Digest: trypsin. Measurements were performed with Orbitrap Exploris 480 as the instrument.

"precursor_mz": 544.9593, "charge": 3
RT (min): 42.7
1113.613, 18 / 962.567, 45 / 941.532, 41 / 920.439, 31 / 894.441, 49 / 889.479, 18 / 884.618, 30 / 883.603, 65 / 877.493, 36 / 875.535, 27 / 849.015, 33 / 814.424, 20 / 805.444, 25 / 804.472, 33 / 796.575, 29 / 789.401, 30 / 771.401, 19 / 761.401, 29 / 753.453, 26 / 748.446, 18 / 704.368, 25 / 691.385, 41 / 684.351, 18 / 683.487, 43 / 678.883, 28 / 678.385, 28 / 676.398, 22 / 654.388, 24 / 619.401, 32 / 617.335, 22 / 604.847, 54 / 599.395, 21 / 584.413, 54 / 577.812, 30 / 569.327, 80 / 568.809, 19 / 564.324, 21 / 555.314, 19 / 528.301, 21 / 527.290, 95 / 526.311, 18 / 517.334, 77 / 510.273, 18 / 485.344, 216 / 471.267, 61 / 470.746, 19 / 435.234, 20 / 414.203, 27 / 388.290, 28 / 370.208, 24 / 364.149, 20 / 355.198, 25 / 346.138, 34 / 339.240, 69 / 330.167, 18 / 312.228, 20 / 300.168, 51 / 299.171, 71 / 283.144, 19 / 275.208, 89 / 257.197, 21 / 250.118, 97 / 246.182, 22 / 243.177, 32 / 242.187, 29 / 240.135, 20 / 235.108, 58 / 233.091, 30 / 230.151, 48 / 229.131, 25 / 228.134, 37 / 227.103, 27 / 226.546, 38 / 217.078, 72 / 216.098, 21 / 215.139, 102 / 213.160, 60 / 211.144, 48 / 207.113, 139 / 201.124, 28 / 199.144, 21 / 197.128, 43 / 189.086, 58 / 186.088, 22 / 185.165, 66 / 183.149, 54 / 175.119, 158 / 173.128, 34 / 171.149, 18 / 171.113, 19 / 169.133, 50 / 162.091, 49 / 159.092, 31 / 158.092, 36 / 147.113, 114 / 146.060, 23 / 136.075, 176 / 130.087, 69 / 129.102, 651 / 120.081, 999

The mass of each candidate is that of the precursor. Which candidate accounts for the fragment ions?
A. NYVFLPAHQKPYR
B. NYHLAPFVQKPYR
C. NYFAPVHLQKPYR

Option C, NYFAPVHLQKPYR. In terms of matched b and y ions, the counts are 5 for A, 4 for B and 9 for C.

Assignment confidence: 99%
Fragment annotation:
- 120.081: immonium F
- 136.075: immonium Y
- 158.092: y1-NH3
- 175.119: y1
- 250.118: a2
- 435.234: y3
- 471.267: y7++
- 569.327: y9++
- 604.847: y10++
- 678.385: y11++
- 678.883: y11++ iso1
- 691.385: y5
- 804.472: y6
- 941.532: y7